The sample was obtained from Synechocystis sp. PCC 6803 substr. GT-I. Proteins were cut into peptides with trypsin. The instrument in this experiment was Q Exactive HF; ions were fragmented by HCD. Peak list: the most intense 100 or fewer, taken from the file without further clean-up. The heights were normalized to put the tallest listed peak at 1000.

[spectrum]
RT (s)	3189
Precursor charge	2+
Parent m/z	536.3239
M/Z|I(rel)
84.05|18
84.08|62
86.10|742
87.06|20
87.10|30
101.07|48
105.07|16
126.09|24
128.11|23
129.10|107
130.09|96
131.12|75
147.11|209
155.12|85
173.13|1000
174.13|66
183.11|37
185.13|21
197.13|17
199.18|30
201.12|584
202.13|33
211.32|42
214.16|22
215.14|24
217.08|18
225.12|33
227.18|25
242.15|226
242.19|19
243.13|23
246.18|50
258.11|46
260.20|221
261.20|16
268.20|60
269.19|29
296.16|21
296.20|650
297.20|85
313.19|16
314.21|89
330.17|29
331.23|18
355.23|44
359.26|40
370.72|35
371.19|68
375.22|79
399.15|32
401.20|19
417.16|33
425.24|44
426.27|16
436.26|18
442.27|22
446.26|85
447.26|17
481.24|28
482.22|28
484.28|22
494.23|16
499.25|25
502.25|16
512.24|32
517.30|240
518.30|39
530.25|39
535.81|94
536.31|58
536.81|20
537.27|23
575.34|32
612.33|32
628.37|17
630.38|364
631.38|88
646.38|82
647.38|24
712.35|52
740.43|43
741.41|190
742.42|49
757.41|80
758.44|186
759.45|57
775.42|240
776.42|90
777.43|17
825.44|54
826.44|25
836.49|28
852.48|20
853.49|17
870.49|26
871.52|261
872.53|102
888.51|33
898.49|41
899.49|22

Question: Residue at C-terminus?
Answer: K = lysine.

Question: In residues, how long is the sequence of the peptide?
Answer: Residues: 10.

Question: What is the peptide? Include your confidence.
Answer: SLLQLAADLK
Conf.: 99%
Lower-ranked matches: n/a

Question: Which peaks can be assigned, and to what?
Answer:
m/z 173.13: a2
m/z 86.10: imm. L/I
m/z 296.20: b3-H2O
m/z 201.12: b2
m/z 630.38: y6
m/z 871.52: y8
m/z 517.30: y5
m/z 242.15: int LQ
m/z 260.20: y2
m/z 147.11: y1
m/z 741.41: y7-NH3
m/z 758.44: y7
m/z 129.10: y1-H2O
m/z 872.53: y8 iso1
m/z 130.09: y1-NH3
m/z 314.21: b3
m/z 631.38: y6 iso1
m/z 297.20: b3-H2O iso1
m/z 446.26: y4
m/z 375.22: y3
m/z 371.19: int LAAD
m/z 174.13: a2 iso1
m/z 84.08: imm. K-NH3
m/z 759.45: y7 iso1
m/z 742.42: y7-NH3 iso1
m/z 101.07: imm. Q
m/z 258.11: int AAD
m/z 425.24: b4-NH3
m/z 355.23: int LLQ
m/z 740.43: y7-H2O
m/z 518.30: y5 iso1
m/z 183.11: b2-H2O
m/z 370.72: y7-H2O++
m/z 202.13: b2 iso1
m/z 199.18: int LL-CO
m/z 87.10: imm. L/I iso1
m/z 227.18: int LL
m/z 214.16: int LQ-CO
m/z 442.27: b4
m/z 185.13: int LA
m/z 242.19: y2-H2O
m/z 436.26: y8++
m/z 84.05: imm. Q-NH3
m/z 447.26: y4 iso1
m/z 313.19: int QLA
m/z 426.27: int LQLA
m/z 261.20: y2 iso1

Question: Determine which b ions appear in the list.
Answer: b2, b3 and b4.